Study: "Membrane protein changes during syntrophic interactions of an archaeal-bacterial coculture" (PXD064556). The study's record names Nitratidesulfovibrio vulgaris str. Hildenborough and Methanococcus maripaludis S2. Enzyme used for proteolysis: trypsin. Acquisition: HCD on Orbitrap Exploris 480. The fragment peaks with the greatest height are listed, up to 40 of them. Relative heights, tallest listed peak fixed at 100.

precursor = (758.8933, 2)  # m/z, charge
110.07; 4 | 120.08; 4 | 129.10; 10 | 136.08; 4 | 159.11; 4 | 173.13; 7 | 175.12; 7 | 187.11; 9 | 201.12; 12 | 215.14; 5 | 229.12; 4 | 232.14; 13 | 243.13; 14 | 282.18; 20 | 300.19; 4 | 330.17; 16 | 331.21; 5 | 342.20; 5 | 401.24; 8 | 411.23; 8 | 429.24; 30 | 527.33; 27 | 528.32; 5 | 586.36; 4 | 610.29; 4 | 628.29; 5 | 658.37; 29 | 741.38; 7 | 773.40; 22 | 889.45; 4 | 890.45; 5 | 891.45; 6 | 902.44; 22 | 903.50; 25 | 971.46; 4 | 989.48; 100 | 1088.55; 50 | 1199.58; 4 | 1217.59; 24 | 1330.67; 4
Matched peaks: y(1) 175.12, y(2) 232.14, y(3) 331.21, y(5) 527.33, y(6) 658.37, y(7) 773.40, y(8) 902.44, y(9) 989.48, y(10) 1088.55, y(11) 1217.59, y(12) 1330.67, b(2) 187.11, b(3) 300.19, b(4) 429.24, y(9)-H2O 971.46, y(11)-H2O 1199.58, b(3)-H2O 282.18, b(4)-H2O 411.23, a(2) 159.11, a(4) 401.24, internal SL-CO 173.13, internal SL 201.12, internal LE-CO 215.14, internal EV 229.12, internal LE 243.13, internal SLE 330.17, internal LEV 342.20
Call: VSLEVSEDMPVVGR - 99%
Formula: C64H109N17O23S
Calculated monoisotopic mass: 1515.7603 Da
Mass error: +7.7 ppm
Bond coverage: 11 of 13
Protein's organism: Nitratidesulfovibrio vulgaris
Observed mass: 1515.772 Da
Residues the ladder does not order: V1-S2, P10-V11